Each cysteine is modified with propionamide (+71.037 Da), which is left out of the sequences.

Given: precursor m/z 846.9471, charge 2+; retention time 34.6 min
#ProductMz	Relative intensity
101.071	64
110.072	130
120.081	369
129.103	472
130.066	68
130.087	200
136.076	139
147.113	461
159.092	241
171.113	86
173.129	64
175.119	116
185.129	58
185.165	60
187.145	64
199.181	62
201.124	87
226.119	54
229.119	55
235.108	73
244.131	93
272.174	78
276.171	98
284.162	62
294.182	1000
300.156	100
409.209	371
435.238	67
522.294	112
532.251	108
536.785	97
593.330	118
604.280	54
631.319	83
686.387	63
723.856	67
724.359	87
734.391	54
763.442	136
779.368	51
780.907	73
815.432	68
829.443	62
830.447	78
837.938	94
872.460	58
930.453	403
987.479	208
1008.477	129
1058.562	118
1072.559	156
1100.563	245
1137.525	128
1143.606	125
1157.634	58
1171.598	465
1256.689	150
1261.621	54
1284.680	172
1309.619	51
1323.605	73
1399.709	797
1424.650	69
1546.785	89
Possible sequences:
1) VTTIRDEDGLAIDFK: high
Formula: C74H121N19O26
Theoretical neutral mass: 1691.8730 Da
Share of listed intensity explained: 71%
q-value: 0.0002
Measured neutral mass: 1691.880 Da
Peak assignments: 294.18: y2, 1399.71: b13, 129.10: y1-H2O, 1171.60: b11, 147.11: y1, 930.45: b8, 409.21: y3, 120.08: imm(F), 1100.56: b10, 987.48: b9, 130.09: y1-NH3, 1284.68: b12, 1072.56: a10, 1256.69: a12, 763.44: y7, 1143.61: a11, 593.33: y5, 522.29: y4, 300.16: int. AID, 276.17: y2-H2O, 837.94: precursor-H2O^2, 1546.79: b14, 201.12: b2, 171.11: int. GL, 815.43: b7, 173.13: a2, 686.39: b6, 284.16: b3-H2O, 185.13: int. LA, 229.12: int. ID

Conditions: Protease for the digest: trypsin. MS instrument: Q Exactive.